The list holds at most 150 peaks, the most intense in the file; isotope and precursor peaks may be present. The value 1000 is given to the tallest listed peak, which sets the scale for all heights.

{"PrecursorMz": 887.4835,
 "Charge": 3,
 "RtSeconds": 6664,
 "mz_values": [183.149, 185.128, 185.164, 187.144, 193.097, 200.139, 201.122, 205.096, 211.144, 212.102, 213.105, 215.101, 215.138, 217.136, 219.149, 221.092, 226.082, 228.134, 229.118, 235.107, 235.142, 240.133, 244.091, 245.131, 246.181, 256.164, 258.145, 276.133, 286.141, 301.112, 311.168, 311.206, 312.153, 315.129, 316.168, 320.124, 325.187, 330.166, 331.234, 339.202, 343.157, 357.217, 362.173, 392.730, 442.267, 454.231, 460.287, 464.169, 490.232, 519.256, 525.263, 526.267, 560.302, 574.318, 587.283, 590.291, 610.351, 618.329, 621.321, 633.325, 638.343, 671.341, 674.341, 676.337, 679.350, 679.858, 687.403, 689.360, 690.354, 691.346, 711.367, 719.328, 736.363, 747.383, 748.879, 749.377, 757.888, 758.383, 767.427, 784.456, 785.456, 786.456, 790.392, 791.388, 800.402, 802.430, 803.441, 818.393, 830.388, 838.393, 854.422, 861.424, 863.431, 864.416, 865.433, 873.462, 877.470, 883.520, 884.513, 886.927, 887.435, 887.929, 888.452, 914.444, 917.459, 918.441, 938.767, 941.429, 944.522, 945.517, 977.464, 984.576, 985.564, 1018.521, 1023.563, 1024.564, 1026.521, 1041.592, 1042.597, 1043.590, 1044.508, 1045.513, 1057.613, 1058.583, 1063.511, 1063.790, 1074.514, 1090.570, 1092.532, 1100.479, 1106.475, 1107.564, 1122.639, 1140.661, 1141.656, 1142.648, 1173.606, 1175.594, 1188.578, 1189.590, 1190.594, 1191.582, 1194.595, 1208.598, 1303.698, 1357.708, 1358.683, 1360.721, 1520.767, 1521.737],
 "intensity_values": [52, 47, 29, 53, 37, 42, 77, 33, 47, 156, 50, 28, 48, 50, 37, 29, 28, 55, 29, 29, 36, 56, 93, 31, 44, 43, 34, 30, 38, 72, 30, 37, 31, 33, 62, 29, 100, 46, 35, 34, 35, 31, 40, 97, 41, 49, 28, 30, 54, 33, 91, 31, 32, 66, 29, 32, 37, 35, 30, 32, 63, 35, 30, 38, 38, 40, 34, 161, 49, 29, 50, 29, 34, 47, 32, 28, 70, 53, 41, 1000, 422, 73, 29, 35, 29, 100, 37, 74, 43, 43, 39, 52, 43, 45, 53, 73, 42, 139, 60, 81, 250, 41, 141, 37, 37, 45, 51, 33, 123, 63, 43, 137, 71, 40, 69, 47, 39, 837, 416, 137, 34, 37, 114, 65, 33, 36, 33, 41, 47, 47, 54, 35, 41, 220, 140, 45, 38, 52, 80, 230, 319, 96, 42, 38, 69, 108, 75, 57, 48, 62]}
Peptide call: AKEGFGVIAAINEGYVGTVPLNEALK
Chance of being right: 99%
Elemental formula: C121H194N30O37 | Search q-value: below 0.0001 | Taxon: Bacillus atrophaeus | Measured neutral mass: 2659.429 Da | Residues whose order the peaks leave open: A1-K2, E3-G6, N12-E13, N22-E23, A24-K26
Peak annotations: {"331.234": "y3+", "574.318": "y5+", "687.403": "y6+", "784.456": "y7+", "392.730": "y7++", "883.520": "y8+", "442.267": "y8++", "984.576": "y9+", "1041.592": "y10+", "1140.661": "y11+", "1303.698": "y12+", "1360.721": "y13+", "200.139": "b2+", "590.291": "b6+", "689.360": "b7+", "802.430": "b8+", "944.522": "b10+", "1057.613": "b11+", "1357.708": "b14+", "679.350": "b14++", "1520.767": "b15+", "767.427": "y7-NH3+", "1023.563": "y10-H2O+", "1122.639": "y11-H2O+", "311.168": "b3-H2O+", "312.153": "b3-NH3+", "671.341": "b7-H2O+", "183.149": "internal-PL-CO", "185.128": "internal-IA", "193.097": "internal-GY-CO", "201.122": "internal-TV", "205.096": "internal-GF", "211.144": "internal-PL", "221.092": "internal-GY", "226.082": "internal-NE-H2O", "228.134": "internal-IN", "240.133": "internal-KE-H2O", "244.091": "internal-NE", "256.164": "internal-IAA", "258.145": "internal-KE", "301.112": "internal-NEG", "315.129": "internal-NEA", "325.187": "internal-PLN", "454.231": "internal-PLNE", "525.263": "internal-PLNEA", "526.267": "internal-PLNEA iso1", "679.858": "b14++ iso1", "785.456": "y7+ iso1", "786.456": "y7+ iso2", "945.517": "b10+ iso1", "1024.564": "y10-H2O+ iso1", "1042.597": "y10+ iso1", "1141.656": "y11+ iso1"}

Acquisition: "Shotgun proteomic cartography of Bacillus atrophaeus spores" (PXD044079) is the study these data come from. The specimen is from Bacillus atrophaeus ATCC 9372. Conditions of this sample: strain: ATCC 9372; material: spores; extract: SDS-PAGE single band, trypsin digest. Enzyme used for proteolysis: trypsin. The data come from Q Exactive HF.